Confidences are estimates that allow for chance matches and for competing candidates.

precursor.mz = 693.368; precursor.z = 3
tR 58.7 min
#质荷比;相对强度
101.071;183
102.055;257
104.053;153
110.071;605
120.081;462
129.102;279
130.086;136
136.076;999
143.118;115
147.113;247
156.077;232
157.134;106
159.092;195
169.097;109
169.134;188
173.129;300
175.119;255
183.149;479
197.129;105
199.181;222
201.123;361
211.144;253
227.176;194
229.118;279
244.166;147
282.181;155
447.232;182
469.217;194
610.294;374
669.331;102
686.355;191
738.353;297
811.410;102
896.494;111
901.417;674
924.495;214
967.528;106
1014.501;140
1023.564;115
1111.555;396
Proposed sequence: ILMEQAPIAPIYQYTNGR
Estimated confidence: fairly high
Chemical formula: C94H148N24O27S; Share of listed intensity explained: 57%; Bond coverage: 10 of 17; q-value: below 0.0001; Residues the ladder does not order: M3-A6, P7-I8, T15-G17
Annotation:
- 175.119: y1 +R
- 447.232: y4 +TNG
- 610.294: y5 +Y
- 738.353: y6 +Q
- 901.417: y7 +Y
- 1014.501: y8 +I
- 1111.555: y9 +P
- 227.176: b2 +IL
- 686.355: b6
- 896.494: b8 +PI
- 967.528: b9 +A
- 669.331: b6-NH3
- 199.181: a2
- 169.097: internal AP
- 183.149: internal PI-CO
- 211.144: internal PI
- 282.181: internal API
- 101.071: imm. Q
- 102.055: imm. E
- 104.053: imm. M
- 136.076: imm. Y

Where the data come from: The digest was prepared with trypsin. Dissociation method: HCD.